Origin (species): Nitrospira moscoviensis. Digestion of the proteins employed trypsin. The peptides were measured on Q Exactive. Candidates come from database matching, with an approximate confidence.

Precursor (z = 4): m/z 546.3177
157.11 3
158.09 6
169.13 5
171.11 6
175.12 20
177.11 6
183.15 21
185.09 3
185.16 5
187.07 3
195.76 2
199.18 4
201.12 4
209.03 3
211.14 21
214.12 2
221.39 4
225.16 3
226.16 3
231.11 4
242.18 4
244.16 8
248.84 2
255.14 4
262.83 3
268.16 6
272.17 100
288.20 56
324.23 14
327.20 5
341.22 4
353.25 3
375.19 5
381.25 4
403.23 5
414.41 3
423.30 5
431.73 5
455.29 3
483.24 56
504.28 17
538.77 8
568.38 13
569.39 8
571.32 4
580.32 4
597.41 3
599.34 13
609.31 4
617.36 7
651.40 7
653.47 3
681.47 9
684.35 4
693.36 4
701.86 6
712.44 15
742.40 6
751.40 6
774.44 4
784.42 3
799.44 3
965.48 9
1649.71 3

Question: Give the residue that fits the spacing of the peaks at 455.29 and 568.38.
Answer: That is a gap of 113.09, so it matches leucine or isoleucine (L/I) (residue mass 113.08).

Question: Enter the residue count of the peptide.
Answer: It has 20 residues.

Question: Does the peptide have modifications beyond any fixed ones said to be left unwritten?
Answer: No modification to report.

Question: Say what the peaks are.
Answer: {"175.12": "y1 +R", "288.20": "y2 +L", "403.23": "y3 +D", "504.28": "y4 +T", "617.36": "y5 +L", "580.32": "y10 2+", "701.86": "y12 2+ +QD", "751.40": "y13 2+ +V", "242.18": "b2 +KL", "455.29": "b5 +VGG", "568.38": "b6 +L", "681.47": "b7 +I", "157.11": "y1-H2O", "158.09": "y1-NH3", "599.34": "y5-H2O", "571.32": "y10-H2O 2+", "693.36": "y12-NH3 2+", "742.40": "y13-H2O 2+", "225.16": "b2-NH3", "324.23": "b3-NH3", "381.25": "b4-NH3", "774.44": "b15-H2O 2+", "653.47": "a7", "214.12": "int(VGG)", "327.20": "int(LVGG)", "341.22": "int(IVQ)"}

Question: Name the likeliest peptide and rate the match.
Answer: KLVGGLIVQDRDLGTLTDLR - high

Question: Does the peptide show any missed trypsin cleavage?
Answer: 2, C-terminal to K1 and R11.

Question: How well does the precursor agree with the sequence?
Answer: Compared with the calculated m/z (546.3193), the error amounts to -2.9 ppm.